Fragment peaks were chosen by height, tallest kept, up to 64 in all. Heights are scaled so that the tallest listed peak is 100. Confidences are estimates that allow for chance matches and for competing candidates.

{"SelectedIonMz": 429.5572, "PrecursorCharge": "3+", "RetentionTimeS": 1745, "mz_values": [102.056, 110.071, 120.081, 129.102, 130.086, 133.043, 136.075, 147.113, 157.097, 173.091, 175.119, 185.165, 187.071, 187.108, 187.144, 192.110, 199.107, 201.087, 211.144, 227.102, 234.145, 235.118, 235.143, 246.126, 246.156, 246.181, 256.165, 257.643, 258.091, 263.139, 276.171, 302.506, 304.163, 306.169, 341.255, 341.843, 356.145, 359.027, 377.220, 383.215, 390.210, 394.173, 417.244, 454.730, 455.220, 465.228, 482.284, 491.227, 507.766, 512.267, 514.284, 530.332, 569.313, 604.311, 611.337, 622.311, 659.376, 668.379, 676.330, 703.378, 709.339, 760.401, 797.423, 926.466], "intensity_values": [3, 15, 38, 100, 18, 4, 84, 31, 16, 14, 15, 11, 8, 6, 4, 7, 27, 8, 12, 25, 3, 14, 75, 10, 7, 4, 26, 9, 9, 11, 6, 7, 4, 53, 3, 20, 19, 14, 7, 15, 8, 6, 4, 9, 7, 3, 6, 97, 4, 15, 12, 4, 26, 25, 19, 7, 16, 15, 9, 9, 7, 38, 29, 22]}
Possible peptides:
1. FKADVDPHMVK (good, 95%)
Modifications: none | Formula: C58H91N15O16S | Error: +0.7 ppm | Cleavages seen: 6 of 10 | Source protein: Microtubule-actin cross-linking factor 1 (A0A7M7Q4I4) | Order taken from the database: F1-K2, A3-D6
Fragment assignments: H immonium 110.071 | F immonium 120.081 | y1-H2O 129.102 | y1-NH3 130.086 | y1 147.113 | y2 246.181 | y4++ 257.643 | b2 276.171 | y5++ 306.169 | y3 377.220 | y4 514.284 | y5 611.337 | b6 676.330 | y6-NH3 709.339
Likely interfering peptide: VGVIPC[+57.0215]SK, charge 2, m/z 430.24; its peaks: b2 157.097 | y2 234.145 | b3 256.165 | y3 394.173 | y4 491.227 | y5 604.311 | y6 703.378 | y7 760.401

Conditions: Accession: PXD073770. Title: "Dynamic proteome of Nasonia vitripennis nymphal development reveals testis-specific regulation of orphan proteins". Material from Nasonia vitripennis was analysed. Protease for the digest: trypsin. Recorded on Q Exactive HF.